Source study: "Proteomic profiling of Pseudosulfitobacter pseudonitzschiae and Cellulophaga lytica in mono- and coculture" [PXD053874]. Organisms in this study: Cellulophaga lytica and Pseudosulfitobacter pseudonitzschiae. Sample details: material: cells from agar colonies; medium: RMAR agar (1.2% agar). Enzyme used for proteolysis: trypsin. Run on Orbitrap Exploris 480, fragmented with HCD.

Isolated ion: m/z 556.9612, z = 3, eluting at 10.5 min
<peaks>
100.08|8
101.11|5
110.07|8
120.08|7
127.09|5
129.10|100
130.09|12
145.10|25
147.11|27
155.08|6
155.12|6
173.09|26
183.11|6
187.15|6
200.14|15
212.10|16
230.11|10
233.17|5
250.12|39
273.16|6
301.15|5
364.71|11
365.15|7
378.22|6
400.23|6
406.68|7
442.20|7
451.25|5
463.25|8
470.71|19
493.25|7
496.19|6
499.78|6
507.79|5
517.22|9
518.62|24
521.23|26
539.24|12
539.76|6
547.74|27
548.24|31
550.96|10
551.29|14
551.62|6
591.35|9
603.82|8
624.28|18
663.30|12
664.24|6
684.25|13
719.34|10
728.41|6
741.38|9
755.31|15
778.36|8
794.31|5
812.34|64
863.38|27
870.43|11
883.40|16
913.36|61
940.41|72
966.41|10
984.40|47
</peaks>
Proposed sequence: DIRDIQEAHKSATGK (highly likely, 90%)
Formula: C69H117N23O25; Theoretical neutral mass: 1667.8591 Da; Precursor error: +1.6 ppm; Matched intensity: 26%; Backbone bonds with an ion: 7 of 14; Source protein: Uncharacterized protein (Celly_2575, F0RIP8); Position in protein: 47-61; Observed mass: 1667.862 Da
Fragment ions: 129.10 y1-H2O, 147.11 y1, 518.62 y14^3, 551.29 parent-NH3^3, 130.09 y1-NH3, 364.71 y7^2, 870.43 b7, 550.96 parent-H2O^3, 591.35 y6, 741.38 b6, 463.25 y5, 603.82 b10^2, 110.07 imm(H), 539.76 b9^2, 400.23 y8^2, 728.41 y7, 101.11 imm(K)